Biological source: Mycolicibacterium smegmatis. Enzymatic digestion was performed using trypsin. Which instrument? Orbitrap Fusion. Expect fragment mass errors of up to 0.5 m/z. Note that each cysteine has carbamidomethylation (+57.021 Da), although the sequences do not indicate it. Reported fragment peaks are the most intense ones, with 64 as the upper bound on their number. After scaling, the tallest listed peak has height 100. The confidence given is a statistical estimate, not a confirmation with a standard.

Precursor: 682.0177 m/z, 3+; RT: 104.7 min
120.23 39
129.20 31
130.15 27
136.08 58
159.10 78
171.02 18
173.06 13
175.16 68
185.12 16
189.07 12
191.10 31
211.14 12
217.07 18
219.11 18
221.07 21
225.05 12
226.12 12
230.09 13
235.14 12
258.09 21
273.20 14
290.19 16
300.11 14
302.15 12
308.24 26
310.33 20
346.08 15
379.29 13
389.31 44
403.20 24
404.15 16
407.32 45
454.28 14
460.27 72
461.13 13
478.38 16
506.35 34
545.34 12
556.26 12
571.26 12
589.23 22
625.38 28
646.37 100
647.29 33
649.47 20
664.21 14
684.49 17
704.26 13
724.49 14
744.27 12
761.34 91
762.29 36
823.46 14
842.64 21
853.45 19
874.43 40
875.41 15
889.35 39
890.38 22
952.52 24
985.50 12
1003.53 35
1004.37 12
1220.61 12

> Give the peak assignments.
[(120.23, "Imm-F"), (159.10, "Imm-W"), (175.16, "y1"), (191.10, "a2"), (219.11, "b2"), (290.19, "y2"), (389.31, "y3"), (460.27, "y4"), (461.13, "y4 isotope"), (625.38, "b6"), (646.37, "y5"), (647.29, "y5 isotope"), (724.49, "b7"), (761.34, "y6"), (762.29, "y6 isotope"), (874.43, "y7"), (875.41, "y7 isotope"), (985.50, "y8-H2O"), (1003.53, "y8"), (1004.37, "y8 isotope")]

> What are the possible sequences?
  FAPPLVVTSEEIDWAVDR | high

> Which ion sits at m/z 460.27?
m/z 460.27 is assigned as y4, that is, the last 4 residues (AVDR), charge 1+.